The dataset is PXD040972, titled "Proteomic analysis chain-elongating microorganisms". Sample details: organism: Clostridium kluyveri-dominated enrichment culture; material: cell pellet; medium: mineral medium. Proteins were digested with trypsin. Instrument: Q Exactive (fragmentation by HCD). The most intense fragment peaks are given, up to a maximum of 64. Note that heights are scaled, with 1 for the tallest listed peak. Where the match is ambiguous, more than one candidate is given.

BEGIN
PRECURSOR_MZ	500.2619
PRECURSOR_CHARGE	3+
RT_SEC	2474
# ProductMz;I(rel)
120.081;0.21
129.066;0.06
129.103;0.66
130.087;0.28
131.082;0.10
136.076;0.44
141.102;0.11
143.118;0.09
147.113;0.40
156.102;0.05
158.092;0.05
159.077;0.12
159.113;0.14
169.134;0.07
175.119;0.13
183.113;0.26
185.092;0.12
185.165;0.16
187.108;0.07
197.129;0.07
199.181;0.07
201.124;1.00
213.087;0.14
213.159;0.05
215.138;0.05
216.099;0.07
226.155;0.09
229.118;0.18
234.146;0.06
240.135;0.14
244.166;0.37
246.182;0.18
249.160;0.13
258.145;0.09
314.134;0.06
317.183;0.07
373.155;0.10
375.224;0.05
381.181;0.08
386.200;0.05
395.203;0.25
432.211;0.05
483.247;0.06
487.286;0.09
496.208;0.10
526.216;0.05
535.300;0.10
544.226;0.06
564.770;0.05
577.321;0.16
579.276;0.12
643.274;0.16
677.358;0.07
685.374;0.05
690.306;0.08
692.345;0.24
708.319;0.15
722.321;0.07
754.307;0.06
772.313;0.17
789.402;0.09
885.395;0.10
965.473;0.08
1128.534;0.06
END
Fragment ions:
* 129.103 = y1-H2O
* 130.087 = y1-NH3
* 131.082 = a2
* 136.076 = immonium Y
* 147.113 = y1
* 159.077 = b2
* 226.155 = y2-H2O
* 240.135 = b3-H2O
* 244.166 = y2
* 258.145 = b3
* 483.247 = y8 2+
* 564.770 = y9 2+
* 965.473 = y8
* 1128.534 = y9
Suggested sequence: ASVLYNQDNHLPK - 99%
Molecular formula: C66H103N19O21; Calculated monoisotopic mass: 1497.7576 Da; Mass error: +4.2 ppm; Share of listed intensity explained: 32%; Cleavages seen: 6 of 12; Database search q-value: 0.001; Precursor neutral mass: 1497.764 Da